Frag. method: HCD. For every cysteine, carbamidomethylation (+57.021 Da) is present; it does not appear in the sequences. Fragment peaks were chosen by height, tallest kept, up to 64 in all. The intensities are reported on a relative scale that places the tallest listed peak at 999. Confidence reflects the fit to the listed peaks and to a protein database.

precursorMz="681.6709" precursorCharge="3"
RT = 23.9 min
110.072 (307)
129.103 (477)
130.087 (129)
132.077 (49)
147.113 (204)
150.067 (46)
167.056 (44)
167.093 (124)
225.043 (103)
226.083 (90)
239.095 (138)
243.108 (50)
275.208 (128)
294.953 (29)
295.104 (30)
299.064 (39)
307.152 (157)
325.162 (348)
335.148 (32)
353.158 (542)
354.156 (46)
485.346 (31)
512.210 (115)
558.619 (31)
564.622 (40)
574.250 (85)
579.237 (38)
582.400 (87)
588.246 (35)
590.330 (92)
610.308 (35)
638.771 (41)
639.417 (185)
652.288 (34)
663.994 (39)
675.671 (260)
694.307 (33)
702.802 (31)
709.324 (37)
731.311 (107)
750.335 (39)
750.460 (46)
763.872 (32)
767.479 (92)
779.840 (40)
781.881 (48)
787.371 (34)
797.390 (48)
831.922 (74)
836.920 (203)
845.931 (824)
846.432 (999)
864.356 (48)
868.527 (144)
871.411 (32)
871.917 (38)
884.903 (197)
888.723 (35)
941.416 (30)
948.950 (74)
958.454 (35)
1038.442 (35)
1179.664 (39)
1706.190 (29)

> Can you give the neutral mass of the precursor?
The m/z less the proton mass (1.00728), all multiplied by 3, is 2041.991 Da.

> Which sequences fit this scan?
GTGHPGNQDSSHTQGPPLKK
How sure: very high, 99%

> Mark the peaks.
y1 +K (147.113), y2 +K (275.208), y4 +PL (485.346), y5 +P (582.400), y6 +G (639.417), y7 +Q (767.479), y8 +T (868.527), y11 +SSH (1179.664), y11 2+ (590.330), y16 2+ (845.931), b4 (353.158), b9 (864.356), b11 +SS (1038.442), b12 2+ +H (588.246), b13 2+ +T (638.771), b14 2+ +Q (702.802), b15 2+ +G (731.311), b16 2+ +P (779.840), b18 2+ +PL (884.903), b19 2+ +K (948.950), y1-H2O (129.103), y1-NH3 (130.087), y7-NH3 (750.460), y16-H2O 2+ (836.920), b4-H2O (335.148), b12-H2O 2+ (579.237), a4 (325.162), precursor-H2O 3+ (675.671), int(NQ) (243.108), int(PGNQD) (512.210), H immonium (110.072), y16 2+ isotope (846.432)